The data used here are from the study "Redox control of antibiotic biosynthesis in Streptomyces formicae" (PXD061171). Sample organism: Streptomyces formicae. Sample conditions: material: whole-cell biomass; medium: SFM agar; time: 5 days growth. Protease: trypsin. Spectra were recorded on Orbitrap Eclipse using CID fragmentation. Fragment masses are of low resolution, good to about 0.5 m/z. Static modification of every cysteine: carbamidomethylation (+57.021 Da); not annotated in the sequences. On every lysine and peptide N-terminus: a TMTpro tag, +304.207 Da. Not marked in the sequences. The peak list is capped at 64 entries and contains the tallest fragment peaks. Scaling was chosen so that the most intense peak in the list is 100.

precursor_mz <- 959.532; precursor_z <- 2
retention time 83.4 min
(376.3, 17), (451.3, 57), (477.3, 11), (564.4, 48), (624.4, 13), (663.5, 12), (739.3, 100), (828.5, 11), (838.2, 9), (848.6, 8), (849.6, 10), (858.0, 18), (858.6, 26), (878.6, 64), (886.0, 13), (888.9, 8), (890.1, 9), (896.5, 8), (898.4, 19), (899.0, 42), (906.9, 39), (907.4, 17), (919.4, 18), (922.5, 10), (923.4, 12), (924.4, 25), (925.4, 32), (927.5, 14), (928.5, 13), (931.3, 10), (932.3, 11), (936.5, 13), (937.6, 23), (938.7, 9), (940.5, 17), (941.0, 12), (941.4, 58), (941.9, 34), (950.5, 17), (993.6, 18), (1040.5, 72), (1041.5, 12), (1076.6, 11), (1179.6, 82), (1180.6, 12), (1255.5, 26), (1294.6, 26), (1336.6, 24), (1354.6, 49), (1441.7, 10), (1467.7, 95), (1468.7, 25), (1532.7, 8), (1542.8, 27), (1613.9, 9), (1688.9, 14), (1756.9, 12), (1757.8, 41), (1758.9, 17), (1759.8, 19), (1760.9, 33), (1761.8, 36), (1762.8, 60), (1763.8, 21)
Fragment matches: 376.3 is b1+ | 451.3 is y1+ | 477.3 is b2+ | 564.4 is y2+ | 624.4 is b3+ | 663.5 is y3+ | 739.3 is b4+ | 878.6 is y5+ | 907.4 is b5-H2O+ | 925.4 is b5+ | 950.5 is parent-H2O++ | 993.6 is y6+ | 1040.5 is b6+ | 1041.5 is b6+ isotope | 1179.6 is y7+ | 1180.6 is y7+ isotope | 1255.5 is b8+ | 1294.6 is y8+ | 1336.6 is b9-H2O+ | 1354.6 is b9+ | 1441.7 is y9+ | 1467.7 is b10+ | 1468.7 is b10+ isotope | 1542.8 is y10+
Proposed peptide: ATFDWDNTVIK
Probability correct: 0.99
Also possible: -
Theoretical neutral mass: 1917.0493 Da; Matched intensity: 53%; Species: Streptomyces formicae; Observed mass: 1917.049 Da; Specificity: one end was not made by the enzyme; Order not fixed by the main ion series: N7-T8